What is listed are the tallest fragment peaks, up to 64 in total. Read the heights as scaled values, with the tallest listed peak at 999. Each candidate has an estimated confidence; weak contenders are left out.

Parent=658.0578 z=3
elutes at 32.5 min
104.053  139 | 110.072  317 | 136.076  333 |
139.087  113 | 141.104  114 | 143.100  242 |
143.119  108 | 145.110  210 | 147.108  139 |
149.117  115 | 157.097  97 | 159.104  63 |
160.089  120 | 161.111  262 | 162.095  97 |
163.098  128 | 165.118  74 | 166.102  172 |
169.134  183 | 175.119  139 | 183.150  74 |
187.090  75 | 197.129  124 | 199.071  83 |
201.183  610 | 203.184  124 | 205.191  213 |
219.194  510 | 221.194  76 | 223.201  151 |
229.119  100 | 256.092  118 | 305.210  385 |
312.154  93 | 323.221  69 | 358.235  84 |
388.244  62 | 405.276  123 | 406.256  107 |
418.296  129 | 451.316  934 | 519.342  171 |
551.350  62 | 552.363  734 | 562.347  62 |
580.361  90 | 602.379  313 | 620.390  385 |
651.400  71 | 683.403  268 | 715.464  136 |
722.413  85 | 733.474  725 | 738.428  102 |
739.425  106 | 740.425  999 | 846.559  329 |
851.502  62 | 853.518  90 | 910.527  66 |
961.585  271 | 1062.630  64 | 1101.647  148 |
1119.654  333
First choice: [+304.2054]-TLTLIDTGIGMTK[+304.2054]
Certainty: very high
Alternatives: none close
Modifications: an iTRAQ 8-plex tag on the N-terminus and an iTRAQ 8-plex tag on K13; Formula: C73[13C]14H154N20[15N]2O26S; Error: -1.0 ppm; Bond coverage: 12 of 12; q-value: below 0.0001; Neutral mass: 1971.152 Da; Order not fixed by the main ion series: none
Interpreted peaks: 104.053 is immonium M | 229.119 is int ID | 305.210 is intact tag | 406.256 is b1+ | 451.316 is y1+ | 519.342 is b2+ | 552.363 is y2+ | 602.379 is b3-H2O+ | 620.390 is b3+ | 683.403 is y3+ | 715.464 is b4-H2O+ | 722.413 is y4-H2O+ | 733.474 is b4+ | 740.425 is y4+ | 846.559 is b5+ | 910.527 is y6+ | 961.585 is b6+ | 1062.630 is b7+ | 1101.647 is b8-H2O+ | 1119.654 is b8+

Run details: Species of origin: Acanthochromis polyacanthus. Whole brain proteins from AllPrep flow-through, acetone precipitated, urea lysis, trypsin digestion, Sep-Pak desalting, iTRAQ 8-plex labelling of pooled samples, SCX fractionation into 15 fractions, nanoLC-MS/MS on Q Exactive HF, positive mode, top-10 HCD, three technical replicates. Conditions of this sample: material: whole brain; time: juvenile, 5 weeks old; extract: protein, tryptic peptides, SCX fractionated; mixed channels: control and elevated CO2 (short-term, long-term, inter-generational) for sensitive and tolerant parental phenotypes. Peptides were generated by digestion with trypsin. Run on Q Exactive HF.